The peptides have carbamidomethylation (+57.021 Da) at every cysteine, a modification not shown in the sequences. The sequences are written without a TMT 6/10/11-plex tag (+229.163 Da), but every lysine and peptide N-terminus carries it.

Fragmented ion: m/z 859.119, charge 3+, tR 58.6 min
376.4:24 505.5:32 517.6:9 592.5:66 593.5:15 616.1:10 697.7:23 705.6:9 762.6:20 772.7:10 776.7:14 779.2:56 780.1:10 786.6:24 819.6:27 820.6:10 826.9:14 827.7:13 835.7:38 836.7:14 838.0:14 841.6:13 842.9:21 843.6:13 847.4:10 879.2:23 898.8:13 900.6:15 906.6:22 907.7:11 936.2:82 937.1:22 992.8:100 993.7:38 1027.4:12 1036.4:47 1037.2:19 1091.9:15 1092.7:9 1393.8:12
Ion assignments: 376.4 [y(1) +K] | 505.5 [y(2) +E] | 592.5 [y(3) +S] | 705.6 [y(4) +L] | 762.6 [y(5) +G] | 819.6 [y(6) +G] | 906.6 [y(7) +S] | 900.6 [b(6)] | 616.1 [b(9)²⁺ +TND] | 1393.8 [b(10) +Y] | 697.7 [b(10)²⁺] | 779.2 [b(11)²⁺ +Y] | 835.7 [b(12)²⁺ +L] | 879.2 [b(13)²⁺ +S] | 936.2 [b(15)²⁺ +GG] | 992.8 [b(16)²⁺ +L] | 1036.4 [b(17)²⁺ +S] | 898.8 [b(14)-H2O²⁺] | 1027.4 [b(17)-H2O²⁺] | 1091.9 [b(18)-H2O²⁺] | 593.5 [y(3)+i] | 820.6 [y(6)+i]
Candidates, best first:
#1 TVEIN(deam)LTNDYYLSGGLSEK - 45%
#2 TVEINLTN(deam)DYYLSGGLSEK - 40%
Observed mass: 2574.335 Da

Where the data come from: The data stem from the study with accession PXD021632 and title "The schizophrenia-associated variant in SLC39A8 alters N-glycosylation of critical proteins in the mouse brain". The study asks whether the schizophrenia-associated A391T variant of the manganese transporter SLC39A8 changes protein N-glycosylation in the brain, using homozygous knock-in mice compared with wild type. Cortex N-glycopeptides from several mice were enriched, TMT-labelled, pooled and fractionated by high-pH reversed phase. These runs are fractions of one multiplexed pool. Cortex lysed in SDS, S-trap tryptic digestion, N-glycopeptide enrichment by HILIC and multi-lectin (ConA, WGA, RCA120), PNGase F deglycosylation, TMT 10-plex labelling, high-pH fractionation into 15 fractions, Orbitrap Fusion Lumos LC-MS/MS. The sample: organism: Mus musculus; material: cerebral cortex; time: adult; extract: N-glycopeptides (HILIC and multi-lectin enrichment, PNGase F deglycosylated); fraction: 8. Proteolytic enzyme: trypsin. Data were collected with CID fragmentation on Orbitrap Fusion Lumos. Fragment m/z values are accurate only to about 0.5.